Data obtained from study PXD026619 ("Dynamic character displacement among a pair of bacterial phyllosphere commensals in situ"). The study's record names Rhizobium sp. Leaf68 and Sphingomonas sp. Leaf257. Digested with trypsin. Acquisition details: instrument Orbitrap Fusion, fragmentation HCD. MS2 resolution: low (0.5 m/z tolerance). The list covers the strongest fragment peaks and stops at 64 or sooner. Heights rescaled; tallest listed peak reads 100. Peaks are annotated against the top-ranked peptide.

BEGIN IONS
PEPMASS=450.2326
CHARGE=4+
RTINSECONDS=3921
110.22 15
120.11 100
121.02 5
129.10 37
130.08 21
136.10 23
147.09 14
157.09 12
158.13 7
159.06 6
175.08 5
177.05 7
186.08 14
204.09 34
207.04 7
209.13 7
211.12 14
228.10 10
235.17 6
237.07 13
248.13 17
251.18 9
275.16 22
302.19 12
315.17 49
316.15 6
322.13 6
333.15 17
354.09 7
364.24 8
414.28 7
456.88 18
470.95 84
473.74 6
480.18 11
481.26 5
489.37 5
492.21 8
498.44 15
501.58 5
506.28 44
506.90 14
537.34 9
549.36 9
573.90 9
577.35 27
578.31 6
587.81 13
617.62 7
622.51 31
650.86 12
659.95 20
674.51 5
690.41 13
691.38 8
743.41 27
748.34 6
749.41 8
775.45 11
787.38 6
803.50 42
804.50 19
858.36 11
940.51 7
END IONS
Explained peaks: {"110.22": "imm H", "120.11": "imm F", "129.10": "y1-H2O", "136.10": "imm Y", "147.09": "y1", "186.08": "y2-H2O", "204.09": "y2", "211.12": "b2-NH3", "228.10": "b2", "315.17": "y3-H2O", "333.15": "y3", "414.28": "b3", "470.95": "b7^2+", "480.18": "y4", "498.44": "y9^2+", "506.28": "b8^2+", "537.34": "y5", "577.35": "b4", "578.31": "b4 isotope", "587.81": "b9^2+", "622.51": "b10-H2O^2+", "650.86": "b11-H2O^2+", "659.95": "b11^2+", "690.41": "b5", "775.45": "a6", "787.38": "y7", "803.50": "b6", "804.50": "b6 isotope", "858.36": "y8", "940.51": "b7"}
Leading candidate: ARWYIIHAYSGFEGK - 99%
Elemental formula: C86H120N22O21; Backbone bonds with an ion: 13 of 14; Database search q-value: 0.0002; Observed mass: 1796.901 Da; Residues whose order the peaks leave open: A1-R2